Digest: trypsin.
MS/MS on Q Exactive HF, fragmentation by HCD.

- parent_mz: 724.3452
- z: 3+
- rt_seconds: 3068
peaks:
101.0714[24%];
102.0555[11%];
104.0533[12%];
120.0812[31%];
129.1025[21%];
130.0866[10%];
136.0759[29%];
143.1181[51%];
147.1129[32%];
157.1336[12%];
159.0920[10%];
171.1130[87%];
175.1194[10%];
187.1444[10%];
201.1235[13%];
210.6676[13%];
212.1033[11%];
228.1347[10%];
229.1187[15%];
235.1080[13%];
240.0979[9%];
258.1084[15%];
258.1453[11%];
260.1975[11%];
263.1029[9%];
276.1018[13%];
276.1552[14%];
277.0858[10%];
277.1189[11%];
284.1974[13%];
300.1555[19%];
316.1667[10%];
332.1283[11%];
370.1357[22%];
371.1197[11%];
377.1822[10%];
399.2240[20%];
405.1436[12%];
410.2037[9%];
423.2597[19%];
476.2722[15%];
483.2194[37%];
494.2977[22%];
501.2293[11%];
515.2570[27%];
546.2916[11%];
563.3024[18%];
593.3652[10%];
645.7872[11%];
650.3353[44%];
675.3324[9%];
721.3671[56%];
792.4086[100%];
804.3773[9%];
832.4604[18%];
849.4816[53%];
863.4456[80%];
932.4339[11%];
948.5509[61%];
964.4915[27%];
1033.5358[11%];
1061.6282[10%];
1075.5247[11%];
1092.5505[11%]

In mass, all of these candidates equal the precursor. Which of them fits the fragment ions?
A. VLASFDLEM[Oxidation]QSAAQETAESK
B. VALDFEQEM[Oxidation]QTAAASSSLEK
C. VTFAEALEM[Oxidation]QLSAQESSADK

Chosen: B (VALDFEQEM[Oxidation]QTAAASSSLEK). Matching the b and y ions to the spectrum gives 2 for A, 16 for B and 2 for C.

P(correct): 0.99
Fragment matches: imm Q at 101.0714 | imm E at 102.0555 | imm M at 104.0533 | imm F at 120.0812 | y1-H2O at 129.1025 | y1-NH3 at 130.0866 | a2 at 143.1181 | y1 at 147.1129 | b2 at 171.1130 | int SL at 201.1235 | int LD at 229.1187 | int DF-CO at 235.1080 | int EQ-H2O at 240.0979 | int EQ at 258.1084 | y2-H2O at 258.1453 | int DF at 263.1029 | int M[Oxidation]Q at 276.1018 | y2 at 276.1552 | int EM[Oxidation] at 277.0858 | int FE at 277.1189 | b3 at 284.1974 | int ALD at 300.1555 | b4 at 399.2240 | int QEM[Oxidation] at 405.1436 | y4 at 476.2722 | b5 at 546.2916 | y5 at 563.3024 | y6 at 650.3353 | b6 at 675.3324 | y7 at 721.3671 | y8 at 792.4086 | y9 at 863.4456 | b8 at 932.4339 | y10 at 964.4915 | y11-NH3 at 1075.5247 | y11 at 1092.5505